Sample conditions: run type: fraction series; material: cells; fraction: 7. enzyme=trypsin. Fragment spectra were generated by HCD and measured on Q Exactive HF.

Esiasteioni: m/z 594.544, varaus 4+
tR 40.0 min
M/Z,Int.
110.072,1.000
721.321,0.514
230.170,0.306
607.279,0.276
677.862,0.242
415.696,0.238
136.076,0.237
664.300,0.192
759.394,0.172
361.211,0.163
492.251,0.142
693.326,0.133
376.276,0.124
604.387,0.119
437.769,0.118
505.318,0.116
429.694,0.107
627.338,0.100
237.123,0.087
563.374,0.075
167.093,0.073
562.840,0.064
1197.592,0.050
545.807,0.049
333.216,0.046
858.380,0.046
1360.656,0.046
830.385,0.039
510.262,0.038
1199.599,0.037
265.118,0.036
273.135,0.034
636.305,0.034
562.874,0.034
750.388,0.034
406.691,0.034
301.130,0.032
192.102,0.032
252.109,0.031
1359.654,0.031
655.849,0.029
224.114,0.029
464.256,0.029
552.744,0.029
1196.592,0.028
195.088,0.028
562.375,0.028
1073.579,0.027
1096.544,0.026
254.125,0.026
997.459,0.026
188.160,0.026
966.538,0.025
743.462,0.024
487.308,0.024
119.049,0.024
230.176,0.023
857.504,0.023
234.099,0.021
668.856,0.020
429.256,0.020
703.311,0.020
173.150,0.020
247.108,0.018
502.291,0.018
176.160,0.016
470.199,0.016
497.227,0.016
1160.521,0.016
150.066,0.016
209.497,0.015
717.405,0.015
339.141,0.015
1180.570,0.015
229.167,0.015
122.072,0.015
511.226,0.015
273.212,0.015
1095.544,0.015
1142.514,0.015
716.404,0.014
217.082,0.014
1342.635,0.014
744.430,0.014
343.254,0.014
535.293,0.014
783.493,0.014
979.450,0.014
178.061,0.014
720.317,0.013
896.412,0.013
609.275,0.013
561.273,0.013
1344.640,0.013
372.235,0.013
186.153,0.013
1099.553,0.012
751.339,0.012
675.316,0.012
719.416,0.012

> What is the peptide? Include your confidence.
(+229.16)-MMN(+0.98)GGHYTYSENRVEK(+229.16)
Assignment confidence: firm, 99%

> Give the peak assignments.
110.072 immonium H
136.076 immonium Y
167.093 internal GH-CO
195.088 internal GH
217.082 internal SE
230.170 cleaved tag
237.123 internal YT-CO
247.108 internal YT-H2O
252.109 internal GGH
265.118 internal YT
273.135 internal HY-CO
301.130 internal HY
333.216 a(1)
361.211 b(1)
372.235 y(4)-NH3^2+
376.276 y(1)
429.256 y(5)-NH3^2+
429.694 b(6)^2+
437.769 y(5)^2+
464.256 a(2)
487.308 y(2)-H2O
492.251 b(2)
502.291 y(6)^2+
505.318 y(2)
511.226 b(7)^2+
545.807 y(7)^2+
552.744 b(8)-H2O^2+
604.387 y(3)
607.279 b(3)
627.338 y(8)^2+
636.305 a(4)
664.300 b(4)
668.856 y(9)-H2O^2+
677.862 y(9)^2+
693.326 a(5)
703.311 b(5)-H2O
721.321 b(5)
743.462 y(4)-NH3
750.388 y(10)-H2O^2+
759.394 y(10)^2+
830.385 a(6)
857.504 y(5)-NH3
858.380 b(6)
1073.579 y(7)-NH3

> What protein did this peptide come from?
Parkinson disease protein 7 (PARK7, Q99497), residues 133 to 148.